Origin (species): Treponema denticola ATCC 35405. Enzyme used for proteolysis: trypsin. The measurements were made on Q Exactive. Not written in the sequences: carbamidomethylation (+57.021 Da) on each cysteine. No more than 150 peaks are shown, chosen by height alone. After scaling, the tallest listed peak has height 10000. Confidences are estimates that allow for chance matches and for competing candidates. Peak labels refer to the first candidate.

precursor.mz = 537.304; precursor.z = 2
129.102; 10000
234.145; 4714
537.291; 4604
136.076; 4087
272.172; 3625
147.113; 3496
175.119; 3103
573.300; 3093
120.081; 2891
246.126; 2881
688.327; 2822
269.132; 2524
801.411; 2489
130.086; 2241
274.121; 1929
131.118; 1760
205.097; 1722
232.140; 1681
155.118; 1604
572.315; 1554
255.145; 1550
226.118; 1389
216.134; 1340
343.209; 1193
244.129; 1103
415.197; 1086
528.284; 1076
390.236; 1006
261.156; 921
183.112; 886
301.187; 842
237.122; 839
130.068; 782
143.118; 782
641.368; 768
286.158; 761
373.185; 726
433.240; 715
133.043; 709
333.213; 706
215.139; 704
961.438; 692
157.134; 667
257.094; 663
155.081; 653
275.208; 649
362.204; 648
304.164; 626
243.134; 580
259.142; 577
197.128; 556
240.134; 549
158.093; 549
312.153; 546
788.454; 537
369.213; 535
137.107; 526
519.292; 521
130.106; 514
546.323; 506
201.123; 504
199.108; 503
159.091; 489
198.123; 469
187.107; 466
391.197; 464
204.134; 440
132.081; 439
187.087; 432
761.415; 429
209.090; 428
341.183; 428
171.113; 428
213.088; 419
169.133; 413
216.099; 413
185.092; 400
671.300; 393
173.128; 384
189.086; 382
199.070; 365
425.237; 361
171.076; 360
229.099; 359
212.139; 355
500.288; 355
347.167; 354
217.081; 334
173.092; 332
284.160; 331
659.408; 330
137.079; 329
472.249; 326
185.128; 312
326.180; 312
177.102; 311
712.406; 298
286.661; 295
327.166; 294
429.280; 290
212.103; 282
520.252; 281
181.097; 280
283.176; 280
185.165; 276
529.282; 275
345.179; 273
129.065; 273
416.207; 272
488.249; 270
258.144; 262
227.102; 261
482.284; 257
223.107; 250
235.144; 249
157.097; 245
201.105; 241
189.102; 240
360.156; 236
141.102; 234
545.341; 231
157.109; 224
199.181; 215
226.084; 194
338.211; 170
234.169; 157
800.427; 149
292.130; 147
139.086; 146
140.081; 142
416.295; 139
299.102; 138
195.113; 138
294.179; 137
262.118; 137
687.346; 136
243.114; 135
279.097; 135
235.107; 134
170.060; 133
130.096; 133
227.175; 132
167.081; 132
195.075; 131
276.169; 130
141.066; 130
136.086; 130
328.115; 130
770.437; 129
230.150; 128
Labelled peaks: y1-H2O (129.102) | y1 (147.113) | b2-NH3 (269.132) | y1-NH3 (130.086) | y2-NH3 (244.129) | b3 (415.197) | b4 (528.284) | y2 (261.156) | a1 (130.068) | b5 (641.368) | b2 (286.158) | y4 (433.240) | y3 (362.204) | y7 (788.454) | y5 (546.323) | a4 (500.288) | y6 (659.408) | b6 (712.406) | y3-NH3 (345.179) | y7-H2O (770.437)
Peptide candidates:
#1 (+26.02)-MKEIIATNK, 0.85
Theoretical neutral mass: 1072.5951 Da; Share of listed intensity explained: 24%; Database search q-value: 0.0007; Order not fixed by the main ion series: M1-K2